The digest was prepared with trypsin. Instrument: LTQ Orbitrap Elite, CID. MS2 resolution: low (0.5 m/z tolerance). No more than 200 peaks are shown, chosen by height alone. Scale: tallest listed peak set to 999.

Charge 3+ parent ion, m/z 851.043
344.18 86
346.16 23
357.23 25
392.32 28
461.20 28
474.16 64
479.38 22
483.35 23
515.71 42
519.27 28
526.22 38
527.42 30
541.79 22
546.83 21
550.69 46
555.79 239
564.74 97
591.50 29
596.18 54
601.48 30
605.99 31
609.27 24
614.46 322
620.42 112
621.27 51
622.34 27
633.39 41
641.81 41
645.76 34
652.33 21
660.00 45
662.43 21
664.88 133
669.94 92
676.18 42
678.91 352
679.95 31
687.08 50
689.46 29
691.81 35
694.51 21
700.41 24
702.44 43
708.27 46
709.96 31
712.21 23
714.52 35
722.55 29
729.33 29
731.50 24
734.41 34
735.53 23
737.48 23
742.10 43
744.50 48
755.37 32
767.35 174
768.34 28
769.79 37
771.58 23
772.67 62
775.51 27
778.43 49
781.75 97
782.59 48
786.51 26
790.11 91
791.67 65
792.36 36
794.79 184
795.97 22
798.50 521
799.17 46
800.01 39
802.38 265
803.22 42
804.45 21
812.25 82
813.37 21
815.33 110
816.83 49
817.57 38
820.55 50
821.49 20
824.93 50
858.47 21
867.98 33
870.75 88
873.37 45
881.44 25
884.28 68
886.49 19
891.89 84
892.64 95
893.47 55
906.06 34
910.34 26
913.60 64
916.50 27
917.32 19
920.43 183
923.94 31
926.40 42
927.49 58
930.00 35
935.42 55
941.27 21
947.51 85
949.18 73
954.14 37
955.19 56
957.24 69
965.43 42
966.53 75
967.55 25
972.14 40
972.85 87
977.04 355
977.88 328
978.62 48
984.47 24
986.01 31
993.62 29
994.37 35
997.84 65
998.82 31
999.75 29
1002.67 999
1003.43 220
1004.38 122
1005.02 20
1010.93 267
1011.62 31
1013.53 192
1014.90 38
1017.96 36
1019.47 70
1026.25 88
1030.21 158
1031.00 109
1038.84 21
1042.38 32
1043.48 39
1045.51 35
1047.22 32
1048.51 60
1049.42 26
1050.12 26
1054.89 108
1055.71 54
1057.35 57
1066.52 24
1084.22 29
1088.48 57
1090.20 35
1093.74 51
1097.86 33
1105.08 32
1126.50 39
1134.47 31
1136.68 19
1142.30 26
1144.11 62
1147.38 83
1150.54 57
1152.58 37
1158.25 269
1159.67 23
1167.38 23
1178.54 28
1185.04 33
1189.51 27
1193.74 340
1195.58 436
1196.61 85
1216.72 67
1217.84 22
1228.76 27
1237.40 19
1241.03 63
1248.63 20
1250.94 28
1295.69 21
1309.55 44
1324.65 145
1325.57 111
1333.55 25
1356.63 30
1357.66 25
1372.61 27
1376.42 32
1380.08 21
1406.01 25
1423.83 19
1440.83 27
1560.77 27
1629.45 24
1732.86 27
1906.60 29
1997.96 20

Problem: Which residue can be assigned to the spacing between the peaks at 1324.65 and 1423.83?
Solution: The residue mass of valine (V) is 99.07, which matches the gap of 99.18.

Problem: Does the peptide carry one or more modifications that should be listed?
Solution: Yes. To report: carbamidomethylation on C18.

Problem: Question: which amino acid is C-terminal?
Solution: F (phenylalanine).

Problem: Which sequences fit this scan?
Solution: HQPQEFPTYVEPTNDEIC[Carbamidomethyl]EAF
Conf.: very strong, 99%
Alternative assignments: none in contention

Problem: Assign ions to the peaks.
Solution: 526.22 y(4), 564.74 b(9)^2, 614.46 b(10)^2, 620.42 b(5), 669.94 b(11)-H2O^2, 678.91 b(11)^2, 767.35 b(6), 892.64 b(15)^2, 947.51 b(8)-H2O, 965.43 b(8), 1013.53 b(17)^2, 1158.25 b(19)^2, 1193.74 b(20)^2, 1195.58 y(10), 1196.61 y(10) isotope, 1324.65 y(11), 1325.57 y(11) isotope, 1356.63 b(11), 1357.66 b(11) isotope, 1423.83 y(12)

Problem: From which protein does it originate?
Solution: Vitamin D-binding protein (GC, P02774), residues 128 to 148 (shared; other genes: 1).

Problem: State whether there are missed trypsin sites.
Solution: No missed sites.

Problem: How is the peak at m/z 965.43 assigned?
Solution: m/z 965.43 is b(8): the first 8 residues (HQPQEFPT), charge 1+.